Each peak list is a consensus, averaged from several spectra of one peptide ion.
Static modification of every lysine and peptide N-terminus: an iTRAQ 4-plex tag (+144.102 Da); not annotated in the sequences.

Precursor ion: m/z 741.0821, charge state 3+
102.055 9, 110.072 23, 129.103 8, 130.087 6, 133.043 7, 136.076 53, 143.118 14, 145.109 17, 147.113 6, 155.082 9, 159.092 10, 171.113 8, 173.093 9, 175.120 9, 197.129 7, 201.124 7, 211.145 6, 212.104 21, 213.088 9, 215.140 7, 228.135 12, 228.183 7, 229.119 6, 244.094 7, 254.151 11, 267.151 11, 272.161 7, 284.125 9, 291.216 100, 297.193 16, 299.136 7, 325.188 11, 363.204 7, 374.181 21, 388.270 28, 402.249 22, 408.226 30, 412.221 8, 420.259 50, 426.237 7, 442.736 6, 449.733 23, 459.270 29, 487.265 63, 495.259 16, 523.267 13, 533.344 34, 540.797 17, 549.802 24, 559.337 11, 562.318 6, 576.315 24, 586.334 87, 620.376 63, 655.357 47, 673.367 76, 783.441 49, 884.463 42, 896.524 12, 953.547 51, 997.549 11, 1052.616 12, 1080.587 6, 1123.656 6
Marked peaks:
| m/z | ion |
|---|---|
| 291.216 | y1 +K |
| 420.259 | y2 +E |
| 533.344 | y3 +L |
| 620.376 | y4 +S |
| 783.441 | y5 +Y |
| 896.524 | y6 +L |
| 953.547 | y7 +G |
| 1052.616 | y8 +V |
| 1123.656 | y9 +A |
| 374.181 | b2 +DN |
| 487.265 | b3 +I |
| 586.334 | b4 +V |
| 673.367 | b5 +S |
| 884.463 | b8 +PGG |
| 997.549 | b9 +I |
| 402.249 | y2-H2O |
| 655.357 | b5-H2O |
| 1080.587 | b10-H2O |
| 459.270 | a3 |
| 143.118 | internal-GI-CO |
| 155.082 | internal-PG |
| 171.113 | internal-GI |
| 173.093 | internal-TA |
| 197.129 | internal-IT-H2O |
| 201.124 | internal-SL |
| 212.104 | internal-PGG |
| 215.140 | internal-IT |
| 228.135 | internal-NI |
| 254.151 | internal-GIT-H2O |
| 272.161 | internal-GIT |
| 299.136 | internal-SPGG |
| 325.188 | internal-PGGI |
| 426.237 | internal-PGGIT |
| 102.055 | immonium E |
| 136.076 | immonium Y |
| 145.109 | tag ion |
Suggested sequence: DNIVSPGGITAVGLYSLEK (99%)
Explained intensity: 74%
Bond coverage: 15 of 18

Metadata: The material is from Plasmodium falciparum. Fragmentation method: HCD.